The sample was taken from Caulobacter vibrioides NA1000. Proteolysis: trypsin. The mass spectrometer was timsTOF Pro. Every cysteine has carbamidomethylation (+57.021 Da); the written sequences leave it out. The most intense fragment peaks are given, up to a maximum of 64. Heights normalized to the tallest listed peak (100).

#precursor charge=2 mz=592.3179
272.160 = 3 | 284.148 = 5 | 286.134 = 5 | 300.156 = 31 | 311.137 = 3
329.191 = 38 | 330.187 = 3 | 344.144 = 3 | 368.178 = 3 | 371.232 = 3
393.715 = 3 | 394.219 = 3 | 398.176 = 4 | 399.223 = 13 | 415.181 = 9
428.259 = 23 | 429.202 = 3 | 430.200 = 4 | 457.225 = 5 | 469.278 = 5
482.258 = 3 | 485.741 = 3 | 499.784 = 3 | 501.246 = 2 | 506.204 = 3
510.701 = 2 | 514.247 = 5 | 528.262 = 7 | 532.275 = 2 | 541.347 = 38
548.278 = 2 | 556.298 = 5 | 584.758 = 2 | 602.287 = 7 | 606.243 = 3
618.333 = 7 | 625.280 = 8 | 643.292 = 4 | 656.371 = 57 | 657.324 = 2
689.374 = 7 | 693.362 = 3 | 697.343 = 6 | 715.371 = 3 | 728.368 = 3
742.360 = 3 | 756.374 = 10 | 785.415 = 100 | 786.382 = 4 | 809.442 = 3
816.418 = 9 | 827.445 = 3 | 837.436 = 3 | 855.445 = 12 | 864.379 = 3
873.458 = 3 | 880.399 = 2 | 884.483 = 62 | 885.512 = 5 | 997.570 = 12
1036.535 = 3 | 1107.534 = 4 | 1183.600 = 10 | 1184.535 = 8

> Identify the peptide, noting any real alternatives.
#1 GEIVEDLVPGR [0.99]

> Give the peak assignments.
272.160 [a3], 300.156 [b3], 329.191 [y3], 344.144 [internal VED], 399.223 [b4], 428.259 [y4], 457.225 [internal IVED], 528.262 [b5], 541.347 [y5], 625.280 [b6-18], 643.292 [b6], 656.371 [y6], 756.374 [b7], 785.415 [y7], 827.445 [a8], 837.436 [b8-18], 855.445 [b8], 884.483 [y8], 997.570 [y9]

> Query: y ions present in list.
y3, y4, y5, y6, y7, y8 and y9.

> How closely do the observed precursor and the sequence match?
We calculate m/z 592.3195, so the error is -2.7 ppm.

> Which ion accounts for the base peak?
That peak, m/z 785.415, is y7: the last 7 residues (EDLVPGR), charge 1+.